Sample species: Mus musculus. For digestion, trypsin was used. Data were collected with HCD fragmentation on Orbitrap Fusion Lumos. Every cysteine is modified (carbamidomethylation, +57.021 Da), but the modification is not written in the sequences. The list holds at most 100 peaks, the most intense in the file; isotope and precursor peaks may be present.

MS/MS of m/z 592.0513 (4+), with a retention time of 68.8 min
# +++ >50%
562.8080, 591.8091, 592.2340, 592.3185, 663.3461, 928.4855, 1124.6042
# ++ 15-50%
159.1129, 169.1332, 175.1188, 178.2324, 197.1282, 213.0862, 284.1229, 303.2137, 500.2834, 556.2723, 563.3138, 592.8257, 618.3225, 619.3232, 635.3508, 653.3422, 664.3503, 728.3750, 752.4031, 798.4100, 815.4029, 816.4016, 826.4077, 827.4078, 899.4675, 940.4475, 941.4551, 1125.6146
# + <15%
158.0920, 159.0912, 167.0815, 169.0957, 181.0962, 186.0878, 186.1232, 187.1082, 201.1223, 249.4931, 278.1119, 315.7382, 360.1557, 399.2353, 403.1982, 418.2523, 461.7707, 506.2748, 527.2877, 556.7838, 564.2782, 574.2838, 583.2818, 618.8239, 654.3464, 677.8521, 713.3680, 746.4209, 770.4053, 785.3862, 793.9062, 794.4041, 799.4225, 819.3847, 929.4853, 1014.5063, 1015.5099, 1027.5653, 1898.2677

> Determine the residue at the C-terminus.
Arginine (R)

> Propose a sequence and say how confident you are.
RLETYYNATEPVISFYDKR - 0.99

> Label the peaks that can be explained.
158.0920 y1-NH3 | 169.1332 int PV-CO | 175.1188 y1 | 186.0878 int NA | 197.1282 int PV | 201.1223 int IS | 278.1119 int YN | 303.2137 y2 | 399.2353 b3 | 500.2834 b4 | 562.8080 y9²⁺ | 563.3138 y9²⁺+i | 564.2782 y4-NH3 | 618.3225 y10-H2O²⁺ | 618.8239 y10-H2O²⁺+i | 619.3232 y10-H2O²⁺+2i | 635.3508 a5 | 663.3461 b5 | 664.3503 b5+i | 677.8521 y11²⁺ | 713.3680 y12²⁺ | 728.3750 y5 | 798.4100 a6 | 815.4029 y6 | 816.4016 y6+i | 826.4077 b6 | 827.4078 b6+i | 928.4855 y7 | 929.4853 y7+i | 940.4475 b7 | 941.4551 b7+i | 1027.5653 y8 | 1124.6042 y9 | 1125.6146 y9+i

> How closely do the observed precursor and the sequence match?
Error +0.5 ppm vs. calculated m/z 592.0510.

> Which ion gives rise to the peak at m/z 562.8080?
That's y9²⁺ at m/z 562.8080, in other words the last 9 residues (PVISFYDKR), charge 2+.

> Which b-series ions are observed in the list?
b3, b4, b5, b6 and b7.